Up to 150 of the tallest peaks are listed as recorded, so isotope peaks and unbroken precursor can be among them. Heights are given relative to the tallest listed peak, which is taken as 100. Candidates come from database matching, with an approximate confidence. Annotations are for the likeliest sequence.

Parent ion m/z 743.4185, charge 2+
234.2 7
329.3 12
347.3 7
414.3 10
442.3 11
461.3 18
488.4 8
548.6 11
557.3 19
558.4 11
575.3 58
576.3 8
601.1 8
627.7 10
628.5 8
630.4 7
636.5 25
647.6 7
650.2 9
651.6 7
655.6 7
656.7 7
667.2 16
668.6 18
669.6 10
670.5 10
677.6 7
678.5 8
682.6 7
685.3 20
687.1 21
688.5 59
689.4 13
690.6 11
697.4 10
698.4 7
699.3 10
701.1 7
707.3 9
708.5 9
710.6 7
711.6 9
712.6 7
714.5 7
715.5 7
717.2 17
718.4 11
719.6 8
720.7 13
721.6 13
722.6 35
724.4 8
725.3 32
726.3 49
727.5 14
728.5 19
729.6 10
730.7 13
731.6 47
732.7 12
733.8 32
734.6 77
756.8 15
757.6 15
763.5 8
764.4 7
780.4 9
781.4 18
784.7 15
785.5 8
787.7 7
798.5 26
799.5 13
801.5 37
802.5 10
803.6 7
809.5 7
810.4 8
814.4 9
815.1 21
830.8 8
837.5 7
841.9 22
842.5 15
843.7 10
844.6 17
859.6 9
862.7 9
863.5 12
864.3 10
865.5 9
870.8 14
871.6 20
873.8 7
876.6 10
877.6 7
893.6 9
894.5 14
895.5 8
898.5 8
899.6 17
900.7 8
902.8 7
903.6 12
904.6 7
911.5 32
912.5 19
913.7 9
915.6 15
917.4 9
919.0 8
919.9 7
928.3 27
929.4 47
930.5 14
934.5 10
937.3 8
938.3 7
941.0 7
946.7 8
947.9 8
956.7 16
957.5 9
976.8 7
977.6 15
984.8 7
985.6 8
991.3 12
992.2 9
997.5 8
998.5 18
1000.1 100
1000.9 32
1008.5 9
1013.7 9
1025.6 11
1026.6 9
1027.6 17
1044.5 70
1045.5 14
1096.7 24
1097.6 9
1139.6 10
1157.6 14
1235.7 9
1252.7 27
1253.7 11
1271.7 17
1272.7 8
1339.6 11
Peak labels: y2+ +SK 234.2 | y3+ +I 347.3 | y4+ +N 461.3 | y5+ +N 575.3 | y6+ +L 688.5 | y7+ +L 801.5 | y8+ +Q 929.4 | y9+ +D 1044.5 | y10+ +L 1157.6 | y11+ +N 1271.7 | y11++ 636.5 | b4+ 442.3 | b5+ +D 557.3 | b6+ +Q 685.3 | b7+ +L 798.5 | b8+ +L 911.5 | b9+ +N 1025.6 | b10+ +N 1139.6 | b11+ +I 1252.7 | y9-NH3+ 1027.6 | b7-NH3+ 781.4 | b8-NH3+ 894.5 | b9-NH3+ 1008.5 | b11-NH3+ 1235.7 | a4+ 414.3 | b3+ or y3-H2O+ 329.3 | p-H2O++ 734.6 | y5+ isotope 576.3 | y6+ isotope 689.4 | b7+ isotope 799.5 | y7+ isotope 802.5 | b8-NH3+ isotope 895.5 | y8+ isotope 930.5 | y9+ isotope 1045.5 | y11+ isotope 1272.7
Top candidate: ITNLDQLLNNISK (99%)
Molecular formula: C64H112N18O22 | Theoretical neutral mass: 1484.8199 Da | Backbone bonds with an ion: 10 of 12 | Measured neutral mass: 1484.822 Da | Order not fixed by the main ion series: I1-T2, S12-K13

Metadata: Species of origin: Magallana gigas. Proteolysis: trypsin. Fragments were measured at unit resolution, so match them within 0.5 m/z.